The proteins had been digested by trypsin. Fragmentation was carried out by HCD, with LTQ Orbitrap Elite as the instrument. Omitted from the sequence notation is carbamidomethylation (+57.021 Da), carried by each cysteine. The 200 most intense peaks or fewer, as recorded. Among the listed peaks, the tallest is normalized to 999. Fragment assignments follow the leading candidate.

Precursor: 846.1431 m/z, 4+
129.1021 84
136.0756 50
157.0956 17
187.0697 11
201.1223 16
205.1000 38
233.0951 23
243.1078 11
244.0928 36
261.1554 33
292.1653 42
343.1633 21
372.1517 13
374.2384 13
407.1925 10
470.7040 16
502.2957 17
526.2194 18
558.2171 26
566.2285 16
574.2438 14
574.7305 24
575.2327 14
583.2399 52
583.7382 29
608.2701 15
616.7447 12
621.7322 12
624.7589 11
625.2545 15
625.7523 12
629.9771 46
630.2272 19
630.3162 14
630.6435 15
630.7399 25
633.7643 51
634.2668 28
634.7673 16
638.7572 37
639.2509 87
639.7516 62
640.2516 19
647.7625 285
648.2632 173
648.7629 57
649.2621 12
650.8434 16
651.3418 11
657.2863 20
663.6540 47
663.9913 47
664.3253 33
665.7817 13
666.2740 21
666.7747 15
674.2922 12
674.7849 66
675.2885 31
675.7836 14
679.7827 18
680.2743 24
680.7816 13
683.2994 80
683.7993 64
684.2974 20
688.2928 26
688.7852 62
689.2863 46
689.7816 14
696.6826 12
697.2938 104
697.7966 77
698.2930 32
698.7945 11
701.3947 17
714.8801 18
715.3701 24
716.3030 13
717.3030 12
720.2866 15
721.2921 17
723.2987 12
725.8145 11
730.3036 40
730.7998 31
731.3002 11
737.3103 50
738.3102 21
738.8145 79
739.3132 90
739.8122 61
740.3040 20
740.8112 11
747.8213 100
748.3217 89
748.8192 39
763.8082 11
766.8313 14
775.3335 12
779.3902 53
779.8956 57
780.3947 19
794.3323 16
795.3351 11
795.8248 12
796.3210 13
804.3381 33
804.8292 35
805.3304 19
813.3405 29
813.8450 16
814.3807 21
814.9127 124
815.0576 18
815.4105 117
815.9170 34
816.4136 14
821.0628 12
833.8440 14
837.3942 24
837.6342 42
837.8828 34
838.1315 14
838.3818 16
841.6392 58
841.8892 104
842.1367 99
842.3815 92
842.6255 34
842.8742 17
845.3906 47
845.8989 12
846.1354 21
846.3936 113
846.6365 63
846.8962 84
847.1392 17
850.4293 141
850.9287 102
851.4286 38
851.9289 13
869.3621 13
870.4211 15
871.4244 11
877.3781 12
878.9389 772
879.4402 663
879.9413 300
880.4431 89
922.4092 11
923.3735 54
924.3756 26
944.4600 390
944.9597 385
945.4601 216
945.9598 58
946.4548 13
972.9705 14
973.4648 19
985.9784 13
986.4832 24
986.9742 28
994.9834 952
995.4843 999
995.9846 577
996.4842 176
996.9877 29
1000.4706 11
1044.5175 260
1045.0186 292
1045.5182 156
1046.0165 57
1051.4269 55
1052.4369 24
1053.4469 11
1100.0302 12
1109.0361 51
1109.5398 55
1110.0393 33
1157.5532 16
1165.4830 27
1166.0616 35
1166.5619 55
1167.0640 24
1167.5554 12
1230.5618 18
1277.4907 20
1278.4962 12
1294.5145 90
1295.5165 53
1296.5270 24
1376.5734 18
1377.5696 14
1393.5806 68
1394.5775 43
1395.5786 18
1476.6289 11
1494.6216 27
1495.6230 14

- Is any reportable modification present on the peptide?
  No modifications to list.

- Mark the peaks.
  129.1021 y1-H2O | 136.0756 imm. Y | 187.0697 int EG | 201.1223 int VT | 205.1000 int TM-CO | 233.0951 int TM | 243.1078 int QN | 244.0928 int NE | 261.1554 y2 | 292.1653 b2 | 343.1633 int NEV | 372.1517 int EQN | 374.2384 y3 | 407.1925 b3 | 502.2957 y4 | 526.2194 b9^2 | 574.2438 b10-H2O^2 | 574.7305 b10-NH3^2 | 575.2327 b10-NH3^2 isotope | 583.2399 b10^2 | 583.7382 b10^2 isotope | 608.2701 b5 | 629.9771 y16^3 | 630.3162 y16^3 isotope | 638.7572 b11-H2O^2 | 639.2509 b11-NH3^2 | 639.7516 b11-NH3^2 isotope | 640.2516 b11-NH3^2 2nd isotope | 647.7625 b11^2 | 648.2632 b11^2 isotope | 648.7629 b11^2 2nd isotope | 649.2621 b11^2 3rd isotope | 650.8434 y10^2 | 651.3418 y10^2 isotope | 663.6540 y17^3 | 663.9913 y17^3 isotope | 664.3253 y17^3 2nd isotope | 688.2928 b12-H2O^2 | 688.7852 b12-NH3^2 | 689.2863 b12-NH3^2 isotope | 689.7816 b12-NH3^2 2nd isotope | 696.6826 y18^3 | 697.2938 b12^2 | 697.7966 b12^2 isotope | 698.2930 b12^2 2nd isotope | 698.7945 b12^2 3rd isotope | 701.3947 y6 | 720.2866 b6-NH3 | 737.3103 b6 | 738.3102 b6 isotope | 738.8145 b13-H2O^2 | 739.3132 b13-NH3^2 | 739.8122 b13-NH3^2 isotope | 747.8213 b13^2 | 748.3217 b13^2 isotope | 748.8192 b13^2 2nd isotope | 779.3902 y12^2 | 779.8956 y12^2 isotope | 780.3947 y12^2 2nd isotope | 794.3323 b7 | 795.3351 b7 isotope | 804.3381 b14-H2O^2 | 804.8292 b14-NH3^2 | 805.3304 b14-NH3^2 isotope | 813.3405 b14^2 | 813.8450 b14^2 isotope | 814.9127 y13^2 | 815.4105 y13^2 isotope | 815.9170 y13^2 2nd isotope | 816.4136 y13^2 3rd isotope | 841.6392 prec-H2O^4 | 841.8892 prec-NH3^4 | 842.1367 prec-NH3^4 isotope | 842.3815 prec-NH3^4 2nd isotope | 842.6255 prec-NH3^4 3rd isotope | 846.1354 prec^4 | 850.4293 y14^2 | 850.9287 y14^2 isotope | 851.4286 y14^2 2nd isotope | 851.9289 y14^2 3rd isotope | 870.4211 y15-NH3^2 | 877.3781 b16^2 | 878.9389 y15^2 | 879.4402 y15^2 isotope | 879.9413 y15^2 2nd isotope | 880.4431 y15^2 3rd isotope | 923.3735 b8 | 924.3756 b8 isotope | 944.4600 y16^2 | 944.9597 y16^2 isotope | 945.4601 y16^2 2nd isotope | 945.9598 y16^2 3rd isotope | 985.9784 y17-H2O^2 | 986.4832 y17-H2O^2 isotope | 994.9834 y17^2 | 995.4843 y17^2 isotope | 995.9846 y17^2 2nd isotope | 996.4842 y17^2 3rd isotope | 1044.5175 y18^2 | 1045.0186 y18^2 isotope | 1045.5182 y18^2 2nd isotope | 1046.0165 y18^2 3rd isotope | 1051.4269 b9 | 1052.4369 b9 isotope | 1053.4469 b9 2nd isotope | 1100.0302 y19-H2O^2 | 1109.0361 y19^2 | 1109.5398 y19^2 isotope | 1110.0393 y19^2 2nd isotope | 1157.5532 y20-NH3^2 | 1165.4830 b10 | 1166.0616 y20^2 | 1166.5619 y20^2 isotope | 1167.0640 y20^2 2nd isotope | 1167.5554 y20^2 3rd isotope | 1277.4907 b11-NH3 | 1278.4962 b11-NH3 isotope | 1294.5145 b11 | 1295.5165 b11 isotope | 1296.5270 b11 2nd isotope | 1393.5806 b12 | 1394.5775 b12 isotope | 1395.5786 b12 2nd isotope | 1476.6289 b13-H2O | 1494.6216 b13 | 1495.6230 b13 isotope

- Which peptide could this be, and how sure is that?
  YKDSNEGEQNEVTMGAAEQQRWEAQQINK
Assignment confidence: high, 99%
Lower-ranked matches: -